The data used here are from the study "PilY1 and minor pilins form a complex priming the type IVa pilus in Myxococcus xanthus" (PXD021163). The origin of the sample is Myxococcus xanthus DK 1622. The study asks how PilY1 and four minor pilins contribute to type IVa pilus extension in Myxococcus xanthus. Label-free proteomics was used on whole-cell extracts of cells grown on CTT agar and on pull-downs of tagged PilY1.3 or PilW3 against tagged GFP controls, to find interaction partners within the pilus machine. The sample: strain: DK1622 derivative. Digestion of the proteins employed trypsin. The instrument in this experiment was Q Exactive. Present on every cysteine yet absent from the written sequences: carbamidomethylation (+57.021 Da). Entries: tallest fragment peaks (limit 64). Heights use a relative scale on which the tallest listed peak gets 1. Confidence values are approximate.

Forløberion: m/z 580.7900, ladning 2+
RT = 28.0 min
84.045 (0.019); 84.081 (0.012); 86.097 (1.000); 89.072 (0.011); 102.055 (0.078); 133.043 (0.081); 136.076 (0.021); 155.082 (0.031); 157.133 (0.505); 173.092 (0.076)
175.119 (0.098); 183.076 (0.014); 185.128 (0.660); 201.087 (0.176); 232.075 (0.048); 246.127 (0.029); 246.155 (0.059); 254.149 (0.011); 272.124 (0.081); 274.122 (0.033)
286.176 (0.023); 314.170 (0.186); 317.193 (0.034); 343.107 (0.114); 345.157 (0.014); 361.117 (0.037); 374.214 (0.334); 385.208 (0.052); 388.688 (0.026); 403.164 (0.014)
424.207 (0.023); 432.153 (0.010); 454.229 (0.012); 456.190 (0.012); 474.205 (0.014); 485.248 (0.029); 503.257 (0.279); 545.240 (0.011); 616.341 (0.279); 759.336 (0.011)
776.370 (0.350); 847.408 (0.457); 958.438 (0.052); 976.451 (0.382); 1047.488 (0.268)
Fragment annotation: 84.05: imm E-H2O, 86.10: imm L/I, 102.06: imm E, 133.04: imm C(cam), 157.13: a2, 173.09: int AE-CO, 175.12: y1, 183.08: int AE-H2O, 185.13: b2, 201.09: int AE, 232.08: int AC, 246.13: int CL-CO, 246.16: y2, 272.12: int AEA, 274.12: int CL, 286.18: a3, 314.17: b3, 317.19: y3, 343.11: int EAC-H2O, 345.16: int ACL, 361.12: int EAC, 374.21: y4, 385.21: b4, 388.69: y7 2+, 403.16: int CLE, 424.21: y8 2+, 432.15: int AEAC, 474.21: int EACL, 485.25: y5-H2O, 503.26: y5, 545.24: b5, 616.34: y6, 776.37: y7, 847.41: y8, 958.44: y9-H2O, 976.45: y9, 1047.49: y10
Peptide matches:
- IAEACLEGAAR [0.99]
Modified residues: only the fixed ones; Theoretical neutral mass: 1159.5656 Da; Backbone bonds with an ion: 10 of 10; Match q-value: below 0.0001; Source protein: Small ribosomal subunit protein uS2 (rpsB, Q1D1H9); Residues: 220-230; Residues whose order the peaks leave open: none